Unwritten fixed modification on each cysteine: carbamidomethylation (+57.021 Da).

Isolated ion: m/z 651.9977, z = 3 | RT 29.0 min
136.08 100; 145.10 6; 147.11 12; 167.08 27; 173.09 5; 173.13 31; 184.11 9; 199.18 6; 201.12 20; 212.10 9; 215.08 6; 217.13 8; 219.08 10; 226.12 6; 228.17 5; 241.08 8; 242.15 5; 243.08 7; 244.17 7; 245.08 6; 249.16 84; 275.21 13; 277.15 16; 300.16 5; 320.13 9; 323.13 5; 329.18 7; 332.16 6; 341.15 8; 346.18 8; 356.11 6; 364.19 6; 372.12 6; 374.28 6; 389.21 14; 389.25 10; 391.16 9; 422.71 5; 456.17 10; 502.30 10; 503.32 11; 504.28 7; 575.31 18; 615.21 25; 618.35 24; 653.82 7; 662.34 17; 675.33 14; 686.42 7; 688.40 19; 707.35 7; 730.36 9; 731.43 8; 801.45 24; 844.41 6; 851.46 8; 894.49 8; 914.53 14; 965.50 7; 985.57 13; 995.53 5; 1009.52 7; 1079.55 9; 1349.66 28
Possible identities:
1. YISLQPNEDYIN[Deamidated]EVKK - 0.99
Calculated monoisotopic mass: 1952.9731 Da | Precursor error: -0.9 ppm | Intensity explained: 57% | Bonds covered: 11 of 15 | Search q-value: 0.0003 | Protein match: Exported protein, putative phage protein (VSAL_I1922, B6EGM7) | Protein's organism: Aliivibrio salmonicida
Fragment assignments: Y immonium 136.08, y1 147.11, int(IS-CO) 173.13, int(PN-CO) 184.11, int(IS) 201.12, int(PN) 212.10, int(QP) 226.12, int(VK) 228.17, int(LQ) 242.15, int(ED) 245.08, a2 249.16, y2 275.21, b2 277.15, int(PNE-H2O) 323.13, int(SLQ) 329.18, int(PNE) 341.15, b3-H2O 346.18, b3 364.19, y3 374.28, int(PNED) 456.17, y4 503.32, y5 618.35, y11(2+) 675.33, y12-H2O(2+) 730.36, y6 731.43, y7 894.49, y8 1009.52, y11 1349.66

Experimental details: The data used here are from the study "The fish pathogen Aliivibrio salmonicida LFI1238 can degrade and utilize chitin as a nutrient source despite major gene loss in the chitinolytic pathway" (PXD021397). Derived from Aliivibrio salmonicida LFI1238. Sample conditions: strain: LFI1238; medium: minimal medium with 1% beta-chitin as sole carbon source; time: mid-exponential phase. Proteolysis was carried out with trypsin. Acquisition details: instrument Q Exactive, fragmentation HCD.